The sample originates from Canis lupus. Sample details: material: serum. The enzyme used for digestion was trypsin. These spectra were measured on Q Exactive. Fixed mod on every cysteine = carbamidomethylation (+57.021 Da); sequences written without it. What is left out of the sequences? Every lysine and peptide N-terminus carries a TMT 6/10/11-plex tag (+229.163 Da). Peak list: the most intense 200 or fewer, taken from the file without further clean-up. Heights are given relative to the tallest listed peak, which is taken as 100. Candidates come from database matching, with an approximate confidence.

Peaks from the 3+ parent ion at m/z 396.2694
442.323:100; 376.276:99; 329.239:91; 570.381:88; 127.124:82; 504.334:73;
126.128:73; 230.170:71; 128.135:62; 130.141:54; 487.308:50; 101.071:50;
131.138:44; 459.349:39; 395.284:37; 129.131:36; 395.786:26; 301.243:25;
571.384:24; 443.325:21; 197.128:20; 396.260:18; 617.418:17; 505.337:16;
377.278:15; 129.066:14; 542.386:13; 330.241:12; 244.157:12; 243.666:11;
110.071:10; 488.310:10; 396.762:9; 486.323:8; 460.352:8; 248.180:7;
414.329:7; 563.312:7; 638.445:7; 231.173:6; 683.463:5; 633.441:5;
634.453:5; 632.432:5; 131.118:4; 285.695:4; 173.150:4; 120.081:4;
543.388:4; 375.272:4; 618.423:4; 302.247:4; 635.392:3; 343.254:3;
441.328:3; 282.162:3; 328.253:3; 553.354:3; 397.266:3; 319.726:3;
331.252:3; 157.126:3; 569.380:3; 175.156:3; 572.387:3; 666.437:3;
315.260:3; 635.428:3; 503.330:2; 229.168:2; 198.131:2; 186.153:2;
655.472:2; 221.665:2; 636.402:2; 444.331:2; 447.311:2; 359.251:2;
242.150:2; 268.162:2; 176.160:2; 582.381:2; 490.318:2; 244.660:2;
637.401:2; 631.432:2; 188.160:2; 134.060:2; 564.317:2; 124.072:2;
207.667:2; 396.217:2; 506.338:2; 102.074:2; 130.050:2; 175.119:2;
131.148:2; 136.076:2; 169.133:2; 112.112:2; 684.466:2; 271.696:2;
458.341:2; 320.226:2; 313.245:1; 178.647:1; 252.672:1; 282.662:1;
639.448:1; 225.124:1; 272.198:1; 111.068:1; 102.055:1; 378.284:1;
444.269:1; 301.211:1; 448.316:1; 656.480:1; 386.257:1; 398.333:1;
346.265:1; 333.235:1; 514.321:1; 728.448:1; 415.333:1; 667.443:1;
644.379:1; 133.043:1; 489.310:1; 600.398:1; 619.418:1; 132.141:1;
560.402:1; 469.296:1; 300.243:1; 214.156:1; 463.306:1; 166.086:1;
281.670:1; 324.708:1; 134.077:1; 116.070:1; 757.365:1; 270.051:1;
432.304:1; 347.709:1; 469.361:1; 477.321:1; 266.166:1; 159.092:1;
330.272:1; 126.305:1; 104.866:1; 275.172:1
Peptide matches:
1. GLVALQK 75%
Measured neutral mass: 1185.786 Da
Assigned peaks: y1 (376.28), b4 (570.38), reporter (127.12), y2 (504.33), reporter (126.13), cleaved tag (230.17), reporter (128.14), reporter (130.14), y2-NH3 (487.31), imm(Q) (101.07), reporter (131.14), reporter (129.13), b4 M+1 (571.38), y3 (617.42), y2 M+1 (505.34), y1 M+1 (377.28), a4 (542.39), y2-NH3(2+) (244.16), y2-NH3 M+1 (488.31), y2-H2O (486.32), cleaved tag M+1 (231.17), b5 (683.46), a4 M+1 (543.39), y3 M+1 (618.42), b4 M+2 (572.39), a5 (655.47), y1-NH3 (359.25), y2-NH3(2+) M+1 (244.66), y2 M+2 (506.34), imm(Q) M+1 (102.07), reporter (131.15), b5 M+1 (684.47), y2(2+) (252.67), y1 M+2 (378.28), a5 M+1 (656.48), y2-NH3 M+2 (489.31), reporter M+1 (132.14)